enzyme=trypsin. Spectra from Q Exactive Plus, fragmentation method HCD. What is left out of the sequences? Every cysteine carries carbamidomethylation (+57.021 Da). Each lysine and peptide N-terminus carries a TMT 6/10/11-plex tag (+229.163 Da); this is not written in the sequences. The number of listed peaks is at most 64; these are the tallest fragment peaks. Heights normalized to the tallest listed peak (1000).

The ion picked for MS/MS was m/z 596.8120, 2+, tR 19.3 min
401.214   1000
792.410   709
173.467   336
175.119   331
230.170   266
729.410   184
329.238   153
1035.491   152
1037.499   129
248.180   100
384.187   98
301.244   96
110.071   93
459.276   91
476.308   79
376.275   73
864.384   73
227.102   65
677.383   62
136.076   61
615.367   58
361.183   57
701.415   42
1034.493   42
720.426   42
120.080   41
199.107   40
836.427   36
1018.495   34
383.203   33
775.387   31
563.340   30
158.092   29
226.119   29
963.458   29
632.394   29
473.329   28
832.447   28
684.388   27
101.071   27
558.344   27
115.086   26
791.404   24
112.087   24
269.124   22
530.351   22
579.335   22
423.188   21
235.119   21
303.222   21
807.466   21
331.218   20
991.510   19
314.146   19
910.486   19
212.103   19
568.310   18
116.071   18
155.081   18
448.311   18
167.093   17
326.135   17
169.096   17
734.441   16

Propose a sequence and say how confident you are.
VFSNDPER (98%)

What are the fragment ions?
[(112.09, "imm. R-NH3"), (120.08, "imm. F"), (158.09, "y1-NH3"), (175.12, "y1"), (199.11, "int(PE-CO)"), (227.10, "int(PE)"), (230.17, "cleaved tag"), (301.24, "a1"), (329.24, "b1"), (383.20, "y3-H2O"), (384.19, "y3-NH3"), (401.21, "y3"), (448.31, "a2"), (476.31, "b2"), (563.34, "b3"), (677.38, "b4"), (775.39, "b5-NH3"), (792.41, "b5"), (864.38, "y7"), (1018.50, "b7")]

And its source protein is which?
Probable alpha/beta-glucosidase agdC (CTHT_0050770, G0SD45, Chaetomium thermophilum), residues 330 to 337.

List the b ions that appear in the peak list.
b1, b2, b3, b4, b5 and b7.